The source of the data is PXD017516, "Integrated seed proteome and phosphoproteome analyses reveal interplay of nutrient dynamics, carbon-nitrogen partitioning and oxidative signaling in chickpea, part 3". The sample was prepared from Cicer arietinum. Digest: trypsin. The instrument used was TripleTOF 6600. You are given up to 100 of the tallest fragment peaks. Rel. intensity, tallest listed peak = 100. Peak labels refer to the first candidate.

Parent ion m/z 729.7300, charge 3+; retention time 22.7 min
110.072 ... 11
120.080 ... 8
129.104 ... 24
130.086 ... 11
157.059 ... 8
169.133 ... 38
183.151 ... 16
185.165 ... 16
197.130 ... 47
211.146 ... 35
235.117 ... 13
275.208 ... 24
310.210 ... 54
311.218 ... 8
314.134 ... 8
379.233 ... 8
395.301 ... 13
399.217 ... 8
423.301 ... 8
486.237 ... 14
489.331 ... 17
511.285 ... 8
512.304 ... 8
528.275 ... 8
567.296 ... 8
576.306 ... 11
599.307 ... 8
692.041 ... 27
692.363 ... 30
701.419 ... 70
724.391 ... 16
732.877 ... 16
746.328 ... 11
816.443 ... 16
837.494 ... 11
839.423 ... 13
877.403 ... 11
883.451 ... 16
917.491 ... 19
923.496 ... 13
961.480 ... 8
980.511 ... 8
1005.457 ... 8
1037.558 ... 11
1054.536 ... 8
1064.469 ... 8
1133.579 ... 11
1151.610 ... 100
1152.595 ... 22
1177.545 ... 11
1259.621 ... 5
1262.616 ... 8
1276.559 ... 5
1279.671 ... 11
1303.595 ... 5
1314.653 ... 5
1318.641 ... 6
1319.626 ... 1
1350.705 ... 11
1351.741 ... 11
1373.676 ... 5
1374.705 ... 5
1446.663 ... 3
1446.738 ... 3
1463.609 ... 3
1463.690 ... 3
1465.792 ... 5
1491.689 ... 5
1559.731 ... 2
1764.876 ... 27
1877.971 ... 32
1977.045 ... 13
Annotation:
- 275.208: y2
- 489.331: y4
- 701.419: y6
- 816.443: y7
- 917.491: y8
- 1054.536: y9
- 1151.610: y10
- 576.306: y10++
- 1279.671: y11
- 1350.705: y12
- 732.877: y13++
- 839.423: y15++
- 1764.876: y16
- 1877.971: y17
- 1977.045: y18
- 1037.558: y19++
- 692.041: y19+++
- 211.146: b2
- 310.210: b3
- 423.301: b4
- 837.494: b8
- 129.104: y1-H2O
- 130.086: y1-NH3
- 1133.579: y10-H2O
- 567.296: y10-H2O++
- 1262.616: y11-NH3
- 1446.738: y13-H2O
- 980.511: y18-NH3++
- 183.151: a2
- 395.301: a4
- 169.133: int PV-CO
- 197.130: int PV
- 235.117: int PH
- 314.134: int TDP
- 511.285: int PVISN
- 110.072: imm(H)
Best match: IPVISNVNAQPHTDPDTIKK - very high
Mods: none
Matched intensity: 71%
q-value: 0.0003
Stretches of unproven order: N6-V7, P15-D16, T17-I18